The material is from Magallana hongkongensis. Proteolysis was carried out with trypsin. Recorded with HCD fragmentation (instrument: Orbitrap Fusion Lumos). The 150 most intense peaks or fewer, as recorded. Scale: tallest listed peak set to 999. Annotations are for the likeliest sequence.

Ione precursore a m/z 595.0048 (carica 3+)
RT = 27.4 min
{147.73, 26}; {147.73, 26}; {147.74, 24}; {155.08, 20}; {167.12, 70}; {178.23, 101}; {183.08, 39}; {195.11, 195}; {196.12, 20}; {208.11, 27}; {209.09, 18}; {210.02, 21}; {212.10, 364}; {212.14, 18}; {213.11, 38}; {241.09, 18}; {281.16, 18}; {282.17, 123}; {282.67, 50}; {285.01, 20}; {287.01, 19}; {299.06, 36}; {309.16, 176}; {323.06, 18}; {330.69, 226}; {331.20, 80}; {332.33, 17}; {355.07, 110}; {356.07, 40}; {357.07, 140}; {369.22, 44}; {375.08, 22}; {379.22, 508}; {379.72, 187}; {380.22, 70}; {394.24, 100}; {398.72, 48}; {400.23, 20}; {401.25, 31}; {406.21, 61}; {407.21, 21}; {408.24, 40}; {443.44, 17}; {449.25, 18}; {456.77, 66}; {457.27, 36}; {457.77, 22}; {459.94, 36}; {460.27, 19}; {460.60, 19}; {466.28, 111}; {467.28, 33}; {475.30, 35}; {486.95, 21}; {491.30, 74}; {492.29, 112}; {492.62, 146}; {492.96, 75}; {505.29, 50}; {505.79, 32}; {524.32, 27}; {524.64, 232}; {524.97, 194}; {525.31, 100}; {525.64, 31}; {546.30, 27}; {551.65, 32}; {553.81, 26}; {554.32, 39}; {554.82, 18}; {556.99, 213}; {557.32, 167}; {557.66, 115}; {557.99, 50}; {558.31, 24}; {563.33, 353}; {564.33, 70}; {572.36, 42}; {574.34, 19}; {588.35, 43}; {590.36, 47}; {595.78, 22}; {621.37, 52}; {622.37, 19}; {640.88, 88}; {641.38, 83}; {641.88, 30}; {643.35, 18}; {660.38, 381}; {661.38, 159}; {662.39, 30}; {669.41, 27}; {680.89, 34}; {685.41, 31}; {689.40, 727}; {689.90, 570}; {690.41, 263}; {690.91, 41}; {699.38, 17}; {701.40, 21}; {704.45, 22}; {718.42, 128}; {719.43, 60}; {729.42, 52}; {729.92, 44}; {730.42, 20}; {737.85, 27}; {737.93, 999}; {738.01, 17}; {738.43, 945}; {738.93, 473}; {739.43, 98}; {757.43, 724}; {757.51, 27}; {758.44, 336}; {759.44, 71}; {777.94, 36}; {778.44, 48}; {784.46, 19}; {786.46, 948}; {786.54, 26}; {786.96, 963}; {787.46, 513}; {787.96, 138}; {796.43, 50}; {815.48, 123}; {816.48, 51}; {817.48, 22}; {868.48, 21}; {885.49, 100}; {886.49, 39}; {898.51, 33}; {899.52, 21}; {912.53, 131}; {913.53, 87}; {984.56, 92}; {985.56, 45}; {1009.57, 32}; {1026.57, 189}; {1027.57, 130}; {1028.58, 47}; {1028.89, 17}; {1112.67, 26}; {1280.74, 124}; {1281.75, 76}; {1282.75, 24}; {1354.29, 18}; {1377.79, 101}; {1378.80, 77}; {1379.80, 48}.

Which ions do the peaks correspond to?
369.22 is y3 | 466.28 is y4 | 563.33 is y5 | 282.17 is y5++ | 660.38 is y6 | 330.69 is y6++ | 757.43 is y7 | 379.22 is y7++ | 885.49 is y8 | 984.56 is y9 | 1112.67 is y10 | 1280.74 is y12 | 640.88 is y12++ | 1377.79 is y13 | 689.40 is y13++ | 737.93 is y14++ | 786.46 is y15++ | 524.64 is y15+++ | 556.99 is y16+++ | 212.10 is b3 | 309.16 is b4 | 406.21 is b5 | 400.23 is b9++ | 898.51 is b10 | 1026.57 is b11 | 449.25 is y4-NH3 | 546.30 is y5-NH3 | 643.35 is y6-NH3 | 680.89 is y13-NH3++ | 729.42 is y14-NH3++ | 777.94 is y15-NH3++ | 699.38 is b15-NH3++ | 796.43 is b17-NH3++ | 281.16 is a4 | 155.08 is GP internal | 167.12 is PP-CO internal | 195.11 is PP internal | 394.24 is PPAK internal | 491.30 is PPPAK internal | 524.32 is PAKVQ internal | 588.35 is PPPPAK internal | 590.36 is PPPAKV internal | 621.37 is PPAKVQ internal | 196.12 is PP internal isotope | 213.11 is b3 isotope | 282.67 is y5++ isotope | 331.20 is y6++ isotope | 379.72 is y7++ isotope | 380.22 is y7++ 2nd isotope | 407.21 is b5 isotope | 467.28 is y4 isotope | 524.97 is y15+++ isotope | 525.31 is y15+++ 2nd isotope | 525.64 is y15+++ 3rd isotope | 557.32 is y16+++ isotope | 557.66 is y16+++ 2nd isotope | 557.99 is y16+++ 3rd isotope | 564.33 is y5 isotope | 622.37 is PPAKVQ internal isotope | 641.38 is y12++ isotope | 641.88 is y12++ 2nd isotope | 661.38 is y6 isotope | 662.39 is y6 2nd isotope | 689.90 is y13++ isotope | 690.41 is y13++ 2nd isotope | 690.91 is y13++ 3rd isotope | 729.92 is y14-NH3++ isotope | 730.42 is y14-NH3++ 2nd isotope | 738.43 is y14++ isotope | 738.93 is y14++ 2nd isotope | 739.43 is y14++ 3rd isotope | 758.44 is y7 isotope | 759.44 is y7 2nd isotope | 778.44 is y15-NH3++ isotope | 786.96 is y15++ isotope | 787.46 is y15++ 2nd isotope | 787.96 is y15++ 3rd isotope | 886.49 is y8 isotope | 899.52 is b10 isotope | 985.56 is y9 isotope | 1027.57 is b11 isotope | 1028.58 is b11 2nd isotope | 1281.75 is y12 isotope | 1282.75 is y12 2nd isotope | 1378.80 is y13 isotope | 1379.80 is y13 2nd isotope

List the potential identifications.
GGPPPPPAKVQPPPPPPR
Assignment confidence: near certain, 99%